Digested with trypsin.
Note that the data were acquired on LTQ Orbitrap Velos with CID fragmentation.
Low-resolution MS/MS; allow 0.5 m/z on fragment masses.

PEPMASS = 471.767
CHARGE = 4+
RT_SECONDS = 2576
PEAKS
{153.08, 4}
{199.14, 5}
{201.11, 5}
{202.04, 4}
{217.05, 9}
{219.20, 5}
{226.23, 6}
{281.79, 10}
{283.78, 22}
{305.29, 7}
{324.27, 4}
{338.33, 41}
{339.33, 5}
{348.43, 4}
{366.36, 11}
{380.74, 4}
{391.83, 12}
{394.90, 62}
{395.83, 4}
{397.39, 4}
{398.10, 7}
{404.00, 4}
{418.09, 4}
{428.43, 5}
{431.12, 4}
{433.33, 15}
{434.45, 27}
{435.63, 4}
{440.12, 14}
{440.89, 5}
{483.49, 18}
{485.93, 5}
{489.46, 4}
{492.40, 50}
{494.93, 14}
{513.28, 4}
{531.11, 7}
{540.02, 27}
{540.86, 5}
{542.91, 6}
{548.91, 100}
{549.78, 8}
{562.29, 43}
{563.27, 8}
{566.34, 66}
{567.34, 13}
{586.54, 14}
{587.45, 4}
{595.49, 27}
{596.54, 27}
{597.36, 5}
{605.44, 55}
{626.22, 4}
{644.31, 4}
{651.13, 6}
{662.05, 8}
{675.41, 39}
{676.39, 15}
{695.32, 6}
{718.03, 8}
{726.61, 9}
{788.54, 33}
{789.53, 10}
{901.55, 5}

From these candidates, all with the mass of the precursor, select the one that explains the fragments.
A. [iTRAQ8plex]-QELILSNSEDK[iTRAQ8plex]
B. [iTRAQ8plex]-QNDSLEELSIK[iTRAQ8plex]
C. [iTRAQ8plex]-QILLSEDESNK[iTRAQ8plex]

Best fit: A

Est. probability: 0.99
Annotation:
y2: 566.34
y2++: 283.78
y3: 695.32
y4++: 391.83
y6++: 492.40
y7++: 548.91
y8++: 605.44
y9++: 662.05
y10++: 726.61
b1: 433.33
b2: 562.29
b2++: 281.79
b3: 675.41
b3++: 338.33
b4: 788.54
b4++: 394.90
b5: 901.55
b6++: 494.93
b8++: 595.49
y6-H2O++: 483.49
y7-H2O++: 540.02
y8-H2O++: 596.54
b8-H2O++: 586.54
b2 iso1: 563.27
y2 iso1: 567.34
b3 iso1: 676.39
b4 iso1: 789.53